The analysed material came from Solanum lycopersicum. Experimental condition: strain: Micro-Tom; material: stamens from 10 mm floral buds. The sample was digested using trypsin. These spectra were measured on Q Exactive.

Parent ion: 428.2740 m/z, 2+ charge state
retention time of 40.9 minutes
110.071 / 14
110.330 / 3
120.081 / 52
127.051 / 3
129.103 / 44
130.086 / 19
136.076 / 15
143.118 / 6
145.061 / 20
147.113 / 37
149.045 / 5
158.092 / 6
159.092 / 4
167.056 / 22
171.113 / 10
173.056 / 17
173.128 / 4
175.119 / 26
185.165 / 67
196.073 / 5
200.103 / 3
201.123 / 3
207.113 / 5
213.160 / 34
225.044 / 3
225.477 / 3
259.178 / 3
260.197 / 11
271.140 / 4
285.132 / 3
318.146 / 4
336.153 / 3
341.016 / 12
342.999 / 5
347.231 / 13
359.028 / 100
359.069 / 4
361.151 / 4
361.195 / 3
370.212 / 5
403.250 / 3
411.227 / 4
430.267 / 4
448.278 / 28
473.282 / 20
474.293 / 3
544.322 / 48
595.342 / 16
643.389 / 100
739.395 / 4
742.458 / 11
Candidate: LVVAAQVR (firm)
Explained intensity: 38%
Bonds covered: 5 of 7
Protein's organism: Solanum lycopersicum
Observed mass: 854.533 Da
Residues the ladder does not order: A5-V7
Fragment assignments: 175.119 y1; 473.282 y4; 544.322 y5; 643.389 y6; 742.458 y7; 213.160 b2; 158.092 y1-NH3; 185.165 a2; 271.140 int AAQ; 370.212 int VAAQ